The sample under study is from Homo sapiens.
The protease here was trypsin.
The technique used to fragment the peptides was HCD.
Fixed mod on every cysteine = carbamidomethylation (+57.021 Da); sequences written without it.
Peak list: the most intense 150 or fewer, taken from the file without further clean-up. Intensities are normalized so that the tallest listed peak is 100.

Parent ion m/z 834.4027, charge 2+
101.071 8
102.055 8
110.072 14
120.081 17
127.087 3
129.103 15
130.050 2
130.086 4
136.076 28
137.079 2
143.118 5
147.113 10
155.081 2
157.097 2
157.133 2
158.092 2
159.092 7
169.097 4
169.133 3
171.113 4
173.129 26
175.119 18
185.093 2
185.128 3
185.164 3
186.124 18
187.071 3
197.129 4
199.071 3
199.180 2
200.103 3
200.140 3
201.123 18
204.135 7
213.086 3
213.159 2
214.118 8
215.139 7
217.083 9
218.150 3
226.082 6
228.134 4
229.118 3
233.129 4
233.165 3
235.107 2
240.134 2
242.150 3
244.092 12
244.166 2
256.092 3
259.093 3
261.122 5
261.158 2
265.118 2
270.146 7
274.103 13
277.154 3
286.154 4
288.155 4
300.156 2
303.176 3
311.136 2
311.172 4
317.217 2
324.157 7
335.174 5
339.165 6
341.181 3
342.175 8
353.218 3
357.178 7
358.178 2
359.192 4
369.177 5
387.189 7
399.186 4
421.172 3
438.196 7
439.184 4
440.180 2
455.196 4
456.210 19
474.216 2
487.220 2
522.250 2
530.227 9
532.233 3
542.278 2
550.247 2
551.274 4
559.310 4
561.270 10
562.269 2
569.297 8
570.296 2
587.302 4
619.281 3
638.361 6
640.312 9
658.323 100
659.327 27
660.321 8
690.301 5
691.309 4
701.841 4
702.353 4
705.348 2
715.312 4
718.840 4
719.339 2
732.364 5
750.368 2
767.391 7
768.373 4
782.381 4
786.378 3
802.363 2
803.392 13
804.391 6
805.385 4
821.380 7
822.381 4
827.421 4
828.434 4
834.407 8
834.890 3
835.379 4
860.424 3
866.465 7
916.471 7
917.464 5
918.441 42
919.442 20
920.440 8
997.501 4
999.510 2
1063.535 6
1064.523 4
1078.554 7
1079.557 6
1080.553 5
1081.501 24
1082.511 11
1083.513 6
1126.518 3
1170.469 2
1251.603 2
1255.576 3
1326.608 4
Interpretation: SLSEGLYPYPPEMGK
Posterior probability: 99%
Precursor mass error: -0.2 ppm
Explained intensity: 57%
Bonds covered: 12 of 14
Species: Homo sapiens
Precursor neutral mass: 1666.791 Da
Residues whose order the peaks leave open: S1-L2, P11-E12
What each peak is:
ion	m/z
y6	658.323
y8	918.441
Imm-Y	136.076
y6 13C	659.327
a2	173.129
y9	1081.501
y8 13C	919.442
b5-H2O	456.210
y2-H2O	186.124
b2	201.123
y1-H2O	129.103
int. SEG	274.103
y9 13C	1082.511
y1	147.113
y5	561.270
int. SE	217.083
y6-H2O	640.312
b6-H2O	569.297
Imm-E	102.055
p^2	834.407
y8 13C2	920.440
int. PPE	324.157
int. LSEG	387.189
y2	204.135
b3-H2O	270.146
y7	821.380
y9 13C2	1083.513
y3	335.174
int. YP	261.122
int. GL-CO	143.118
y1-NH3	130.086
int. YP-CO	233.129
int. GL	171.113
y14-NH3^2	782.381
y7 13C	822.381
int. PPEM	455.196
int. PYPPEM	715.312
a6	559.310
b3	288.155
b4-H2O	399.186
b6	587.302
int. EG	187.071
int. LY	277.154
int. SEG-H2O	256.092
int. SE-H2O	199.071
int. YPPE	487.220
y5 13C	562.269
int. EGL	300.156
b6-H2O 13C	570.296
b5	474.216
b7	750.368
int. PYP	358.178
y11	1251.603
Imm-Y 13C	137.079